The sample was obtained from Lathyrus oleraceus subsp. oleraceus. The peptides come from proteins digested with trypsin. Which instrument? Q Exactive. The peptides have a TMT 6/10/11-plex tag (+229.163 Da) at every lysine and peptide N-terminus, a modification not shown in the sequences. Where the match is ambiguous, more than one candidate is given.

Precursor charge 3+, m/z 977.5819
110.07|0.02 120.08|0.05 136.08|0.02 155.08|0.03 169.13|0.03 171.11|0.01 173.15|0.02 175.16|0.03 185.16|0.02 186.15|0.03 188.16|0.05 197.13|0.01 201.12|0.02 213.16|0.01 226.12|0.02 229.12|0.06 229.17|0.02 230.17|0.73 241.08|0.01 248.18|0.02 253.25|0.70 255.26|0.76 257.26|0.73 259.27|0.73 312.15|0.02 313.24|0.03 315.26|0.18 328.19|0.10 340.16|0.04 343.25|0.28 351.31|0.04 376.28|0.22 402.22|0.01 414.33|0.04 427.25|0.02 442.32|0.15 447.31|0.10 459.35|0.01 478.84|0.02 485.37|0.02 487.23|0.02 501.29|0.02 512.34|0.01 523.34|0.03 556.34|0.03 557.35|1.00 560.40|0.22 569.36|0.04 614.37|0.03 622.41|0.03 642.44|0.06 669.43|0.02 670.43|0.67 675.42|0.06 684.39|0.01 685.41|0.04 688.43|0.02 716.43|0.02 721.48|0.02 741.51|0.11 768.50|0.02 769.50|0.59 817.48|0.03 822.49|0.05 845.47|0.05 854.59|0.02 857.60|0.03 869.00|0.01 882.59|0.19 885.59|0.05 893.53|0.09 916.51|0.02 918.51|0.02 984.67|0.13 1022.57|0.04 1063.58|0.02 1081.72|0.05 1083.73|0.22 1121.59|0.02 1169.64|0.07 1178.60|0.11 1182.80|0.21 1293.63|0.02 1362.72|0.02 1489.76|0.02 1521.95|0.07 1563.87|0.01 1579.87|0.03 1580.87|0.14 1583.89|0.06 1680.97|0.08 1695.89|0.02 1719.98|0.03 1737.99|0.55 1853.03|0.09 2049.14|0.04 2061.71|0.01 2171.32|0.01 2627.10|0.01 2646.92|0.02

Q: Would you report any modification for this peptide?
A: Yes. To report: deamidation on N9.

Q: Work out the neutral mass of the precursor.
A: 2929.724 Da, calculated as (m/z − 1.00728) × 3.

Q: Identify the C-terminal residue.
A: Lysine, i.e. K.

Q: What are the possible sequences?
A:
#1 LVDLVIPVN(deam)GPGKFEAFDLAK (confident, 98%)

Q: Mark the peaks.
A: 120.08 is F immonium; 155.08 is int. GP; 169.13 is int. PV-CO; 185.16 is int. LV-CO; 197.13 is int. PV; 201.12 is int. DL-CO; 213.16 is int. LV; 229.12 is int. DL; 230.17 is whole tag; 312.15 is int. PVN(deam); 315.26 is a1+; 328.19 is int. VDL; 343.25 is b1+; 376.28 is y1+; 414.33 is a2+; 427.25 is int. VDLV; 442.32 is b2+; 447.31 is y2+; 512.34 is int. PGK; 557.35 is b3+; 560.40 is y3+; 569.36 is int. GPGK; 642.44 is a4+; 670.43 is b4+; 675.42 is y4+; 741.51 is a5+; 769.50 is b5+; 822.49 is y5+; 854.59 is a6+; 882.59 is b6+; 893.53 is y6+; 1022.57 is y7+; 1169.64 is y8+; 1680.97 is y11+; 1719.98 is y12-H2O+; 1737.99 is y12+; 1853.03 is y13+; 2049.14 is y15+